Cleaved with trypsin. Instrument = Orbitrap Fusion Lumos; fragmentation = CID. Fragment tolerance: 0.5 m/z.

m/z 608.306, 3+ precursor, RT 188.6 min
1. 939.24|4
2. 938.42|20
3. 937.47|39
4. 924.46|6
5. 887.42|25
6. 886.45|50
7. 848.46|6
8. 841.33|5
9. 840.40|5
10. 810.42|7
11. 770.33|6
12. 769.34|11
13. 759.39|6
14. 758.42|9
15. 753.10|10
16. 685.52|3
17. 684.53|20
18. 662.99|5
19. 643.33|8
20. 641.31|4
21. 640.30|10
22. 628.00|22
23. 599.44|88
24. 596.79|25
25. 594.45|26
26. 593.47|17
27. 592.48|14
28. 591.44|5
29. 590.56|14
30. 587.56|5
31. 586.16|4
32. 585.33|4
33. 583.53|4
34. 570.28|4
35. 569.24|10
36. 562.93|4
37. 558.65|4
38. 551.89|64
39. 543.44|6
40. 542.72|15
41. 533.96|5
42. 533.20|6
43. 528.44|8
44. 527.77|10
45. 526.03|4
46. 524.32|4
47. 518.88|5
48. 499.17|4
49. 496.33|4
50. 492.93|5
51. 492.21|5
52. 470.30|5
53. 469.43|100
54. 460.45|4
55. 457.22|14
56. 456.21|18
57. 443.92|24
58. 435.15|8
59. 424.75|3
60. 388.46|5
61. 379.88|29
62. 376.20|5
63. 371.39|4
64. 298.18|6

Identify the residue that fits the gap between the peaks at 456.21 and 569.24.
With a residue mass of 113.08, leucine or isoleucine (L/I) matches the gap of 113.03.

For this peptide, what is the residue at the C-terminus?
Tryptophan (W)

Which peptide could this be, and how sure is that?
(+229.16)-INWDQPAEAIHNW
Confidence: 0.99
Could also be: n/a

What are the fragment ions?
  456.21 y3
  569.24 y4
  640.30 y5
  769.34 y6
  840.40 y7
  937.47 y8
  469.43 y8^2+
  533.20 y9^2+
  590.56 y10^2+
  643.33 b3
  758.42 b4
  379.88 b4^2+
  886.45 b5
  443.92 b5^2+
  492.21 b6^2+
  527.77 b7^2+
  592.48 b8^2+
  628.00 b9^2+
  684.53 b10^2+
  753.10 b11^2+
  570.28 y4 M+1
  641.31 y5 M+1
  759.39 b4 M+1
  770.33 y6 M+1
  887.42 b5 M+1
  938.42 y8 M+1

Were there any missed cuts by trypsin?
None present.

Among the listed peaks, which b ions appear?
b3, b4, b5, b6, b7, b8, b9, b10 and b11.

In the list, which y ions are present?
y3, y4, y5, y6, y7, y8, y9 and y10.

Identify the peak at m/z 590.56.
The peak at m/z 590.56 is y10^2+: the last 10 residues (DQPAEAIHNW), charge 2+.